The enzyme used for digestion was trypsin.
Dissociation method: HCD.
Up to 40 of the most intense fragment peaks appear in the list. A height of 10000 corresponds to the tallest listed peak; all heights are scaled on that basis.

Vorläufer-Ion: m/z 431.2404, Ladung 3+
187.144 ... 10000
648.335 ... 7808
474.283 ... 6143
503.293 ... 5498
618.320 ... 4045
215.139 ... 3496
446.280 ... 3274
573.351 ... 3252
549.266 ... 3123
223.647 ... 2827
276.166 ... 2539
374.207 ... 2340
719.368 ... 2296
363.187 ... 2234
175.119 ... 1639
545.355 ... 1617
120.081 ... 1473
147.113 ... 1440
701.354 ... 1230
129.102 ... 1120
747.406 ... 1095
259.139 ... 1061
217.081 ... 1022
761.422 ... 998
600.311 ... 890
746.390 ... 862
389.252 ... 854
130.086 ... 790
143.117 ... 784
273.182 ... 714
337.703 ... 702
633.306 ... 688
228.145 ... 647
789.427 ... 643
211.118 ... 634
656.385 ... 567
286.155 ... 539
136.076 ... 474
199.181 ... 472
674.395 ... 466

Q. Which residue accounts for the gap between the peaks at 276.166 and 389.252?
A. Gap 113.086: leucine or isoleucine (L/I), residue mass 113.084.

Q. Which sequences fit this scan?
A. ARFVVTDGGITR
P(correct): 0.99

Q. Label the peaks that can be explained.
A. 120.08 imm. F, 175.12 y1, 187.14 internal-IT-CO, 211.12 b2-NH3, 215.14 internal-IT, 217.08 internal-TD, 228.15 b2, 259.14 y2-NH3, 276.17 y2, 337.70 b6 2+, 389.25 y3, 474.28 b4, 503.29 y5, 545.36 a5, 573.35 b5, 600.31 y6-H2O, 618.32 y6, 656.39 b6-H2O, 674.40 b6, 701.35 y7-H2O, 719.37 y7, 789.43 b7